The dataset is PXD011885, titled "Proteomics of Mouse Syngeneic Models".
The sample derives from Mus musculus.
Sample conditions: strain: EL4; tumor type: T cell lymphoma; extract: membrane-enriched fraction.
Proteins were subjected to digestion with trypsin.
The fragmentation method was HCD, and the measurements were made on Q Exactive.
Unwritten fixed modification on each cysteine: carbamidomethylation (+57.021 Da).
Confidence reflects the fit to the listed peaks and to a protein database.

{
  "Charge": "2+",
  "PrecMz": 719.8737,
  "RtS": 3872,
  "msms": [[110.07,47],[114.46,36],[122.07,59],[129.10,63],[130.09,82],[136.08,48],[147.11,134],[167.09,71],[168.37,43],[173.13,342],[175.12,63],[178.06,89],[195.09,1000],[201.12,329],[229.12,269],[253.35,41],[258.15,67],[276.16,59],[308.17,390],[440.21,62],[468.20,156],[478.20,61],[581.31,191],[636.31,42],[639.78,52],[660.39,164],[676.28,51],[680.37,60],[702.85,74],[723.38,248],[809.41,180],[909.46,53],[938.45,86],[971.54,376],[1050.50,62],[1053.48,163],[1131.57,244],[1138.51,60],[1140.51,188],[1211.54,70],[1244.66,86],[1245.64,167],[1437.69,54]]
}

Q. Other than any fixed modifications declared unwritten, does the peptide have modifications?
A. No modification to report.

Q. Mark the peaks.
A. 147.11 [y1 +K] | 276.16 [y2 +E] | 660.39 [y6] | 971.54 [y9 +PVD] | 1131.57 [y10 +C] | 1244.66 [y11 +L] | 195.09 [b2 +GH] | 308.17 [b3 +L] | 468.20 [b4 +C] | 1050.50 [b10] | 129.10 [y1-H2O] | 130.09 [y1-NH3] | 258.15 [y2-H2O] | 167.09 [a2] | 440.21 [a4] | 110.07 [imm(H)]

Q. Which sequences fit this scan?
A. GHLCPVDTGLIEK (firm)

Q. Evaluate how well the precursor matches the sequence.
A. The calculated m/z comes out at 719.8716, for an error of +2.9 ppm.

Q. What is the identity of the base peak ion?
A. The annotation at m/z 195.09 is b2, which stands for the first 2 residues (GH), charge 1+.

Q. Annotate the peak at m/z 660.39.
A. m/z 660.39, ion y6, the last 6 residues (TGLIEK), charge 1+.

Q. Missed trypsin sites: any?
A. Zero missed sites.